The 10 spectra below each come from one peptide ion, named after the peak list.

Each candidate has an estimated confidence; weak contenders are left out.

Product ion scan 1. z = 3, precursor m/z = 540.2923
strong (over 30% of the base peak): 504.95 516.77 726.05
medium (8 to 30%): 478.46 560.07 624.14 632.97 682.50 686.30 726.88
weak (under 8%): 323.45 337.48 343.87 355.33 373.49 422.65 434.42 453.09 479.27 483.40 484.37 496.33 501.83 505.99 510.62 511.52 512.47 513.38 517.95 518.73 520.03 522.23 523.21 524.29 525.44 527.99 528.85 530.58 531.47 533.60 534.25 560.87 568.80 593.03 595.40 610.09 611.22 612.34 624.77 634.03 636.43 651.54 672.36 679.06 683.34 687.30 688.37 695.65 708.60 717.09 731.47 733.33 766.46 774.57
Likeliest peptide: APSVQQPPKPSEPTR
Match confidence: firm
Also possible: nothing close
Protein match: Uncharacterized protein (BEMITA_LOCUS10223, A0A9P0CBD6) | Taxon: Bemisia tabaci
Peak assignments: 478.46 (y13-H2O+++), 483.40 (b5), 504.95 (y9++), 516.77 (y14+++), 611.22 (b6), 612.34 (b6 M+1), 624.14 (b12++ or y11-H2O++), 632.97 (y11++), 682.50 (y12++), 686.30 (y6), 687.30 (y6 M+1), 726.05 (y13++)

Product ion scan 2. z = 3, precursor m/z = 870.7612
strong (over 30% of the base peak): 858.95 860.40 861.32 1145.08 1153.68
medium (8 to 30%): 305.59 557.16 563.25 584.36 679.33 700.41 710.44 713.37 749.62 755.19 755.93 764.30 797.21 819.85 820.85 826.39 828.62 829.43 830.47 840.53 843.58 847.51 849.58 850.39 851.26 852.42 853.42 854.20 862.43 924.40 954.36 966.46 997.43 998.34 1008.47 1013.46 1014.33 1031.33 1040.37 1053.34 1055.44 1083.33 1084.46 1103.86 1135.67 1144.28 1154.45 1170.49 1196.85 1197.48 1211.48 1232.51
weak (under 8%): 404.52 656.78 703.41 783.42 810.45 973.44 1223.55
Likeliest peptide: KIQTIENDLDQTQEQFM(ox)QVSAK
Match confidence: firm
Also possible: nothing close
Peak assignments: 584.36 (b5), 656.78 (y11++), 679.33 (y6), 700.41 (b12++), 713.37 (b6), 764.30 (b13++), 810.45 (b7-NH3), 826.39 (y7), 924.40 (b8-H2O), 954.36 (y8), 966.46 (b16++), 1040.37 (b17++), 1055.44 (b9), 1083.33 (y9), 1084.46 (y9 M+1), 1103.86 (b18++), 1153.68 (b19++), 1170.49 (b10), 1196.85 (b20++), 1211.48 (y10), 1223.55 (b21-H2O++), 1232.51 (b21++ or y21-H2O++)

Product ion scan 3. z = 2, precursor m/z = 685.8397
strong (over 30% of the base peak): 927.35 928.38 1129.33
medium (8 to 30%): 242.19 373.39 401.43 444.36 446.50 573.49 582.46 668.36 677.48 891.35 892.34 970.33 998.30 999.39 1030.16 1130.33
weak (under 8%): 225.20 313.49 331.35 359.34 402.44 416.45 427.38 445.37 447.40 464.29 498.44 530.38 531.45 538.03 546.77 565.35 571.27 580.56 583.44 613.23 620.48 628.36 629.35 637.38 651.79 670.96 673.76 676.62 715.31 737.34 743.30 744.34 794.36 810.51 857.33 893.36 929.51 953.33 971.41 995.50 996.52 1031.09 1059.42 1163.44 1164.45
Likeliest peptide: IQMAPDSGGLPER
Match confidence: firm
Also possible: nothing close
Peak assignments: 225.20 (b2-NH3), 242.19 (b2), 373.39 (b3), 401.43 (y3), 402.44 (y3 M+1), 444.36 (b4), 445.37 (b4 M+1), 464.29 (y9++), 565.35 (y11++), 571.27 (y5), 629.35 (y12++), 743.30 (b7), 857.33 (b9), 927.35 (y9), 928.38 (y9 M+1), 953.33 (b10-NH3), 970.33 (b10), 971.41 (b10 M+1), 998.30 (y10), 999.39 (y10 M+1), 1129.33 (y11), 1130.33 (y11 M+1)

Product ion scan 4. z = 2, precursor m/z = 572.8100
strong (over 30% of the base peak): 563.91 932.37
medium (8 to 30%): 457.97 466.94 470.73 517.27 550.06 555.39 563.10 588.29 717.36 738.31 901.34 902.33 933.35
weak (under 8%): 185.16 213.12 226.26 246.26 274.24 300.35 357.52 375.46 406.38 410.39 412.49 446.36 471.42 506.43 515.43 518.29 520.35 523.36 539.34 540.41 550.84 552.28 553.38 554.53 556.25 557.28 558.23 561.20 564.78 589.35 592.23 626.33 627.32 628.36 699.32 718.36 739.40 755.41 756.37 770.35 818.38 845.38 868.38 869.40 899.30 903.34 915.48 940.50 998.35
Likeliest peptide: VLSQEAAAEVK
Match confidence: good
Also possible: nothing close
Protein match: Adenylosuccinate lyase (BEMITA_LOCUS7233, A0A9P0A990) | Taxon: Bemisia tabaci
Peak assignments: 185.16 (a2), 213.12 (b2), 246.26 (y2), 446.36 (y4), 457.97 (y9-H2O++), 466.94 (y9++), 517.27 (y5), 518.29 (y5 M+1), 539.34 (b5-H2O), 557.28 (b5), 563.91 (precursor-H2O++), 588.29 (y6), 589.35 (y6 M+1), 717.36 (y7), 718.36 (y7 M+1), 770.35 (b8), 845.38 (y8), 915.48 (y9-NH3), 932.37 (y9), 933.35 (y9 M+1)

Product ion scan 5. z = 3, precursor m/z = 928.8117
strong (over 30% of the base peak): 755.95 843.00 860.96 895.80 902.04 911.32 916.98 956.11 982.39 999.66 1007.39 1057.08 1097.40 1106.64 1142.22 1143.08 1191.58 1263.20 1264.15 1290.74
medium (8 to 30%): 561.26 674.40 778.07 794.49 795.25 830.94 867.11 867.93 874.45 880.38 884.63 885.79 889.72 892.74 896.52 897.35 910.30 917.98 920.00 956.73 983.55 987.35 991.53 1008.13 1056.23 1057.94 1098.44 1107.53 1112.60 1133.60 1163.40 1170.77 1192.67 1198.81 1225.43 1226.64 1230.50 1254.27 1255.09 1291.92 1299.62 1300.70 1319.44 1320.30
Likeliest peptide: VSSEVAVDKVSEVTEKDGNHITAEIK
Match confidence: firm
Also possible: nothing close
Protein match: Putative glutamic acid-rich protein (A0A7S5HG48) | Taxon: Bemisia tabaci
Peak assignments: 561.26 (y5), 674.40 (y6), 778.07 (y14++), 867.11 (y24+++), 895.80 (y25+++), 902.04 (b17++), 982.39 (y9), 983.55 (y9 M+1), 987.35 (b19++), 999.66 (y18++), 1056.23 (b20++), 1057.08 (y19++), 1097.40 (y10), 1098.44 (y10 M+1), 1106.64 (y20++), 1112.60 (b21++), 1142.22 (y21++), 1163.40 (b22++), 1191.58 (y22++), 1198.81 (b23++), 1230.50 (b12), 1254.27 (b24-H2O++), 1263.20 (b24++), 1299.62 (y24++)

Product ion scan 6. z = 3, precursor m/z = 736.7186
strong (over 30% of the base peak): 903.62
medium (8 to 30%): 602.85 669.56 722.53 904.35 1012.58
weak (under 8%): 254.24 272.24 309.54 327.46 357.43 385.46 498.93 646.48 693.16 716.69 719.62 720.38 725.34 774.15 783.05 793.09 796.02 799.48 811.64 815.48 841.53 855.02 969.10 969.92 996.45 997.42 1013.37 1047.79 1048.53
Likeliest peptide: LASMPSGGAVAAAGAPAGGAPAAEKK
Match confidence: good
Also possible: nothing close
Protein match: Large ribosomal subunit protein P2 (BEMITA_LOCUS4854, A0A9P0EZK1) | Taxon: Bemisia tabaci
Peak assignments: 498.93 (y11++), 602.85 (y22+++), 669.56 (y16++), 855.02 (y21++), 903.62 (y22++), 969.10 (y23++), 1012.58 (y24++)

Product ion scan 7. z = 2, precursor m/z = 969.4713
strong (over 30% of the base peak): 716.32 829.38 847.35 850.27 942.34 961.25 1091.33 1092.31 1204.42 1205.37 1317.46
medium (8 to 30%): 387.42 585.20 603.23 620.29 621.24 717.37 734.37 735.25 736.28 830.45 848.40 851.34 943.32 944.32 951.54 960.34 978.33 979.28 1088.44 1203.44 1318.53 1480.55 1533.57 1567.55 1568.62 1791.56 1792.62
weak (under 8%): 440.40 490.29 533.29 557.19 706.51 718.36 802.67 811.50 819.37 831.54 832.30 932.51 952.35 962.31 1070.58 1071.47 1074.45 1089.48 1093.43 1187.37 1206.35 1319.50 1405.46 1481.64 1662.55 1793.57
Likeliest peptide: EAGLSYILIQDDSQEEK
Match confidence: firm
Also possible: nothing close
Peak assignments: 533.29 (y4), 603.23 (b6-H2O or y5-NH3), 620.29 (y5), 716.32 (b7-H2O), 717.37 (b7-H2O M+1), 734.37 (b7), 735.25 (y6), 736.28 (y6 M+1), 819.37 (a8), 829.38 (b8-H2O), 830.45 (b8-H2O M+1), 847.35 (b8), 848.40 (b8 M+1), 850.27 (y7), 851.34 (y7 M+1), 932.51 (a9), 942.34 (b9-H2O), 943.32 (b9-H2O M+1), 978.33 (y8), 979.28 (y8 M+1), 1070.58 (b10-H2O), 1074.45 (y9-NH3), 1088.44 (b10), 1089.48 (b10 M+1), 1091.33 (y9), 1092.31 (y9 M+1), 1187.37 (y10-NH3), 1203.44 (b11), 1204.42 (y10), 1205.37 (y10 M+1), 1317.46 (y11), 1405.46 (b13), 1480.55 (y12), 1481.64 (y12 M+1), 1533.57 (b14), 1567.55 (y13), 1568.62 (y13 M+1), 1791.56 (b16), 1792.62 (b16 M+1)

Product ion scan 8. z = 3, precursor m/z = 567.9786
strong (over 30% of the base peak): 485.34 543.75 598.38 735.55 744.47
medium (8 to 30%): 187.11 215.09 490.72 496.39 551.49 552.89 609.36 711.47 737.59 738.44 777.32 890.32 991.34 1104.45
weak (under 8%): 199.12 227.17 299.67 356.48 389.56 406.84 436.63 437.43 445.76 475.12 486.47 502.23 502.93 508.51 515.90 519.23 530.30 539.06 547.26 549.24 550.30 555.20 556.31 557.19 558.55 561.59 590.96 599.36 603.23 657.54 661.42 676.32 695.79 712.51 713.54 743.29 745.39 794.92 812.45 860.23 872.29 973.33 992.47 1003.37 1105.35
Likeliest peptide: TLPYWNDTIIPQLK
Match confidence: firm
Also possible: nothing close
Protein match: Phosphoglycerate mutase (BEMITA_LOCUS7325, A0A7S5HG58) | Taxon: Bemisia tabaci
Peak assignments: 187.11 (a2), 215.09 (b2), 299.67 (y5++), 406.84 (y7++), 445.76 (b7++), 475.12 (b4), 485.34 (y4), 486.47 (y4 M+1), 496.39 (b8++), 543.75 (b9-H2O++), 552.89 (b9++), 598.38 (y5), 599.36 (y5 M+1), 609.36 (b10++), 661.42 (b5), 695.79 (y11++), 711.47 (y6), 712.51 (y6 M+1), 735.55 (y12-H2O++), 744.47 (y12++), 812.45 (y7), 890.32 (b7), 991.34 (b8), 992.47 (b8 M+1), 1104.45 (b9), 1105.35 (b9 M+1)

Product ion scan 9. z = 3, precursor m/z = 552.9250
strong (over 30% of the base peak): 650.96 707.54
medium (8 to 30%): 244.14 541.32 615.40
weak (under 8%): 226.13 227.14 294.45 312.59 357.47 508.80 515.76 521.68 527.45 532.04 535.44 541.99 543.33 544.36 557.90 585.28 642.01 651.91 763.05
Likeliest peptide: DQIADTTSEYEKEK
Match confidence: good
Also possible: nothing close
Protein match: Heat shock protein 60 (BEMITA_LOCUS8461, A0A7S5HG04) | Taxon: Bemisia tabaci
Peak assignments: 244.14 (b2), 357.47 (b3), 543.33 (b5), 544.36 (b5 M+1), 615.40 (y10++), 650.96 (y11++), 707.54 (y12++)

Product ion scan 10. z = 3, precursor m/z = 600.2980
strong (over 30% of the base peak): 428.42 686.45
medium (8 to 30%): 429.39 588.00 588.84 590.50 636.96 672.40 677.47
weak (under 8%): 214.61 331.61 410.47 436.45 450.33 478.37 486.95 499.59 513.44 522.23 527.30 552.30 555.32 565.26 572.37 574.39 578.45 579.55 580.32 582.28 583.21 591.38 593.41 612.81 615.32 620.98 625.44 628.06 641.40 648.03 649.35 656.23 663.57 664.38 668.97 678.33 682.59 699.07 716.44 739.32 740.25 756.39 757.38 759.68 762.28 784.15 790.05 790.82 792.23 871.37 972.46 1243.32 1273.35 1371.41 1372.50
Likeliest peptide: SKVYFDMTADNVPVGR
Match confidence: firm
Also possible: nothing close
Peak assignments: 214.61 (y4++), 428.42 (y4), 429.39 (y4 M+1), 486.95 (b8++), 522.23 (b9++), 527.30 (y5), 588.00 (y11++), 625.44 (b5), 636.96 (b11++), 641.40 (y6), 677.47 (b12-H2O++), 686.45 (b12++), 739.32 (y7-NH3), 756.39 (y7), 757.38 (y7 M+1), 871.37 (b7), 972.46 (b8)

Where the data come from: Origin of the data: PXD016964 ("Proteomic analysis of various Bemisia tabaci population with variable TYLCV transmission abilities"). The sample was obtained from Bemisia tabaci. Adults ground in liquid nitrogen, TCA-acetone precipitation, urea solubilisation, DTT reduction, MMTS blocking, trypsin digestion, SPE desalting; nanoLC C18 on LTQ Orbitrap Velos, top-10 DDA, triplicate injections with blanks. Recorded for this sample: material: whole adult insects; medium: cotton seedlings. Digestion enzyme: trypsin. Mass spectrometer used: LTQ Orbitrap Velos. MS2 resolution: low (0.5 m/z tolerance).